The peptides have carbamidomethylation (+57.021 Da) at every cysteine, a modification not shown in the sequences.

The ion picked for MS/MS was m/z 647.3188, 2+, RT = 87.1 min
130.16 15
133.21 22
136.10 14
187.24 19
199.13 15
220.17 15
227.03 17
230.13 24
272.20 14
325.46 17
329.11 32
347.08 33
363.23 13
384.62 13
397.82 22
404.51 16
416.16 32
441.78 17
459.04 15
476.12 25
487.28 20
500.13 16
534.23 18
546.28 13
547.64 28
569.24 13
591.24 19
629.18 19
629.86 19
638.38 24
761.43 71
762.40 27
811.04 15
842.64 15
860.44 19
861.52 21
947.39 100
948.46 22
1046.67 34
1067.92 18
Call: CSVSVIGDIMGR
Assignment confidence: high, 99%
Chemical formula: C52H92N16O18S2 | Error: +1.0 ppm | Intensity explained: 53% | Observed mass: 1292.623 Da | Residues the ladder does not order: C1-S2, I6-G7, M10-R12
Assigned peaks:
* 363.23 = y3
* 476.12 = y4
* 591.24 = y5
* 761.43 = y7
* 860.44 = y8
* 947.39 = y9
* 1046.67 = y10
* 347.08 = b3
* 230.13 = b2-H2O
* 329.11 = b3-H2O
* 416.16 = b4-H2O
* 220.17 = a2
* 638.38 = p-H2O^2
* 762.40 = y7 isotope
* 948.46 = y9 isotope

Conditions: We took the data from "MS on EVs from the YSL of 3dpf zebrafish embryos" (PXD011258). The sample material stems from Danio rerio. Conditions of this sample: material: extracellular vesicles. For digestion, trypsin was used. Instrument: LTQ Orbitrap, HCD. Fragment m/z values are accurate only to about 0.5.